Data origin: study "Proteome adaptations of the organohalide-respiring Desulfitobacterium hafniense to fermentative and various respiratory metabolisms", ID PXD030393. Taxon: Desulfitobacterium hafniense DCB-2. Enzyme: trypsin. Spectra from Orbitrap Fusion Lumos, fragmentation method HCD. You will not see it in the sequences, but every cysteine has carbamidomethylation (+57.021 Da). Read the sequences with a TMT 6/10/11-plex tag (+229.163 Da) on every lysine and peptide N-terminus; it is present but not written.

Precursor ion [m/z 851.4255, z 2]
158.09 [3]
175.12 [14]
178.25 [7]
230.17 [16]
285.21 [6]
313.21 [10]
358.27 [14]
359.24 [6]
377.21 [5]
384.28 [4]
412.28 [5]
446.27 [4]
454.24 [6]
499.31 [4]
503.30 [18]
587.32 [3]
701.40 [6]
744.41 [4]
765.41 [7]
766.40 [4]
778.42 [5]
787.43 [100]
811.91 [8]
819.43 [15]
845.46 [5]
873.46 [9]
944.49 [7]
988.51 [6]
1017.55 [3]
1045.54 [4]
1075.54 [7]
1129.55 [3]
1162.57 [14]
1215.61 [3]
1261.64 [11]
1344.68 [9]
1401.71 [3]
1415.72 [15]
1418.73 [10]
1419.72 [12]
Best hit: M[Oxidation]VSSGTEATM[Oxidation]SALR [90%]
Calculated mass: 1700.8276 Da
Precursor mass error: +5.2 ppm
Explained intensity: 36%
From protein: Glutamate-1-semialdehyde 2,1-aminomutase (hemL, B8G2L6)
Protein positions: 115-128
Fragment annotation: tag ion at 230.17; parent-CH4SO²⁺ at 819.43; y12-CH4SO at 1162.57; y1 at 175.12; y13-CH4SO at 1261.64; b7-CH4SO at 873.46; y11-CH4SO at 1075.54; b8-CH4SO at 944.49; y7-CH4SO at 701.40; y10-CH4SO at 988.51; y3 at 359.24; b2-CH4SO at 412.28; b1 at 377.21; b6-CH4SO at 744.41; b9-CH4SO at 1045.54; b3-CH4SO at 499.31; y4 at 446.27; y1-NH3 at 158.09